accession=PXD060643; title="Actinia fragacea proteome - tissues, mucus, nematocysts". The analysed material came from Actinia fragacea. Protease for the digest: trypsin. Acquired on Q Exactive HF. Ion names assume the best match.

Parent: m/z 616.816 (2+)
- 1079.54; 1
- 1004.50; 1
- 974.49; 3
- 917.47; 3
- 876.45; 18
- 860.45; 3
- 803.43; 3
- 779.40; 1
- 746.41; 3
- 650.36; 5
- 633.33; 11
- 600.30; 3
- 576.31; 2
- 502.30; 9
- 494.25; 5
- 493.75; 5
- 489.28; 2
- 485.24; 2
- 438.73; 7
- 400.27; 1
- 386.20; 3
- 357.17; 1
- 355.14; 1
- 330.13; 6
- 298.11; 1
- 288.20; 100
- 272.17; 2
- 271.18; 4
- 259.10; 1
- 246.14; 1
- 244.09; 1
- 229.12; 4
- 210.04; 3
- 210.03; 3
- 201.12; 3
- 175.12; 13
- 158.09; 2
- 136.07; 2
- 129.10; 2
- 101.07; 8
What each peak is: 175.12 = y1 +R, 272.17 = y2 +P, 400.27 = y3 +K, 650.36 = y5 +SY, 779.40 = y6 +E, 876.45 = y7 +P, 438.73 = y7²⁺, 229.12 = b2 +ID, 357.17 = b3 +Q, 158.09 = y1-NH3, 633.33 = y5-NH3, 493.75 = y8-H2O²⁺, 494.25 = y8-NH3²⁺, 201.12 = a2, 101.07 = immonium Q, 136.07 = immonium Y
Proposed sequence: IDQPESYKPR (prob. 0.99)
Theoretical neutral mass: 1231.6197 Da | Backbone bonds with an ion: 7 of 9 | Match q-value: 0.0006 | Measured neutral mass: 1231.617 Da